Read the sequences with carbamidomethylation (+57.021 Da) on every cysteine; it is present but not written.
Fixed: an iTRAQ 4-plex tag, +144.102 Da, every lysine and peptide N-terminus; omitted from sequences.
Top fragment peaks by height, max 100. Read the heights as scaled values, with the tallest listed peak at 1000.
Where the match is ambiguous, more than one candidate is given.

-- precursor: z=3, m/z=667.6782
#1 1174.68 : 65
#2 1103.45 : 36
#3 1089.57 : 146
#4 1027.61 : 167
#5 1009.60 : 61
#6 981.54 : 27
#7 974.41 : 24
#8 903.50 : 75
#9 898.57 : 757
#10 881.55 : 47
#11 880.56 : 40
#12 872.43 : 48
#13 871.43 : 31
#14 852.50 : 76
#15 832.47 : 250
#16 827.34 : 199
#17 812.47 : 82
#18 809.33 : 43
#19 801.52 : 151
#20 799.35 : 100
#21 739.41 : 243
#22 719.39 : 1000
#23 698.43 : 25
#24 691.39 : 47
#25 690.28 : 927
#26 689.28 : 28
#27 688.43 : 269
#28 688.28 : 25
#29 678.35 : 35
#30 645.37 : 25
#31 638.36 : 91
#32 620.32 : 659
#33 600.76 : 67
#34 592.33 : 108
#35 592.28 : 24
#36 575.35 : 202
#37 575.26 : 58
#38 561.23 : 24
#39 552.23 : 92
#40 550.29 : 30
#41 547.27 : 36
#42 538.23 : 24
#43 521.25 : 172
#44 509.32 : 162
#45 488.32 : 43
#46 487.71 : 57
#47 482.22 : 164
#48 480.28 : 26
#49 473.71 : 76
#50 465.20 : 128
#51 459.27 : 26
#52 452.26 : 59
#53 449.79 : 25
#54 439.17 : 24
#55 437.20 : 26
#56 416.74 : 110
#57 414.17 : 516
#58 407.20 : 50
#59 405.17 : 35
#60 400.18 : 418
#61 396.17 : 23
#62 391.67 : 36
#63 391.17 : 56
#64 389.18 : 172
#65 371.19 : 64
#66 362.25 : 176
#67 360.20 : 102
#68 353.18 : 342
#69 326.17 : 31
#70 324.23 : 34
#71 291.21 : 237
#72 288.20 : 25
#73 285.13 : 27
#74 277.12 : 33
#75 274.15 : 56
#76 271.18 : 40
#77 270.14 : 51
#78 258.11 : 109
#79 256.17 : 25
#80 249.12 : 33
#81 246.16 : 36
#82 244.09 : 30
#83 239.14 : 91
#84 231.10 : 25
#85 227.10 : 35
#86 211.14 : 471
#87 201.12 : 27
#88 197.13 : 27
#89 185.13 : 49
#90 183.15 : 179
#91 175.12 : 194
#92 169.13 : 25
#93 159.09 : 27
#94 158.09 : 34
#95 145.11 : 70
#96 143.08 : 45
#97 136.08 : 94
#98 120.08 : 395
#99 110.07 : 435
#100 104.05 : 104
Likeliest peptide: EDWDHFEPLLSSLLR (prob. 0.99)
Mass error: +0.1 ppm | Intensity explained: 50% | Bond coverage: 13 of 14 | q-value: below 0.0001 | From protein: Pyruvate dehydrogenase phosphatase regulatory subunit, mitochondrial (Pdpr, Q7TSQ8) | Position in protein: 326-340 | Organism: Mus musculus | Measured neutral mass: 2000.013 Da | Residues whose order the peaks leave open: S12-L13
Ions assigned: 110.07 [immonium H], 120.08 [immonium F], 145.11 [intact tag], 158.09 [y1-NH3+], 159.09 [immonium W], 175.12 [y1+], 183.15 [internal PL-CO], 201.12 [internal LS], 211.14 [internal PL], 227.10 [internal EP], 246.16 [a1+], 249.12 [internal FE-CO], 271.18 [y2-NH3+], 274.15 [b1+], 277.12 [internal FE], 285.13 [internal HF], 288.20 [y2+], 324.23 [internal PLL], 389.18 [b2+], 405.17 [b5-H2O++], 414.17 [b5++], 439.17 [internal WDH], 449.79 [y8++], 487.71 [b6++], 488.32 [y4+], 547.27 [a3+], 552.23 [b7++], 575.26 [b3+], 575.35 [y5+], 600.76 [b8++], 688.43 [y6+], 690.28 [b4+], 799.35 [a5+], 801.52 [y7+], 809.33 [b5-H2O+], 827.34 [b5+], 880.56 [y8-H2O+], 881.55 [y8-NH3+], 898.57 [y8+], 974.41 [b6+], 1009.60 [y9-H2O+], 1027.61 [y9+], 1103.45 [b7+], 1174.68 [y10+]

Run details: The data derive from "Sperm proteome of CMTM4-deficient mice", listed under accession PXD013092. Sample source (organism): Mus musculus. Sample details: material: sperm; itraq mix: Cmtm4 knockout and wild type. Proteins were cut into peptides with trypsin. Run on Q Exactive.